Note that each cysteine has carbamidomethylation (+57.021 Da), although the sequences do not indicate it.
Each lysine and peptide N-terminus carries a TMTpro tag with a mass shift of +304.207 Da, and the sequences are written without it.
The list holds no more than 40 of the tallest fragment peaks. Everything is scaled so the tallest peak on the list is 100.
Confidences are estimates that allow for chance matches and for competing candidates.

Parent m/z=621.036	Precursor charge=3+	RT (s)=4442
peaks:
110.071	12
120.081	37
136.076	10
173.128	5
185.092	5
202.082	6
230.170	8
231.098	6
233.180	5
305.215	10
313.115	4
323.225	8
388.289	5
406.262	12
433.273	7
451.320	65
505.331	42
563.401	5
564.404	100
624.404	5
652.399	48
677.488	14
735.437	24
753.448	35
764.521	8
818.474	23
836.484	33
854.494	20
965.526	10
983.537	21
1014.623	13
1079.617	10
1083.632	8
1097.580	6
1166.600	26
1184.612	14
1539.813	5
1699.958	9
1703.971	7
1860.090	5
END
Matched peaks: y1 at 451.320; y2 at 564.404; y3 at 677.488; y4 at 764.521; b1 at 406.262; b2 at 505.331; b3 at 652.399; b4 at 753.448; b5 at 854.494; b6 at 983.537; b7 at 1097.580; b8 at 1184.612; b4-H2O at 735.437; b5-H2O at 836.484; b6-H2O at 965.526; b8-H2O at 1166.600; a3 at 624.404; int NS at 202.082; int TE at 231.098; Imm-F at 120.081; intact tag at 305.215
Candidate: TVFTTENSILK
Probability: 99%
Modifications: only the fixed ones
Molecular formula: C72[13C]14H143N15[15N]4O25
Matched intensity: 78%
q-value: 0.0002
Protein match: CTP synthase 2 (Ctps2, Q5U2N0)
Protein's organism: Rattus norvegicus

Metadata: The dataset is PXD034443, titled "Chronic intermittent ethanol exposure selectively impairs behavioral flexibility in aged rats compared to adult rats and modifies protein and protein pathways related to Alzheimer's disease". organism=Rattus norvegicus. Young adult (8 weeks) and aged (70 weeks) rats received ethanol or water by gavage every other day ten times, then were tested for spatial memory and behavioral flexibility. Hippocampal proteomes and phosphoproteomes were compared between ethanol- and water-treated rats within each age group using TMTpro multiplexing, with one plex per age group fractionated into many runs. Sample details: material: hippocampus; time: aged (70 weeks old at start); tmt mix: ethanol gavage and water gavage rats; fraction: 10. Cleavage enzyme: trypsin. The spectra were recorded on Q Exactive HF.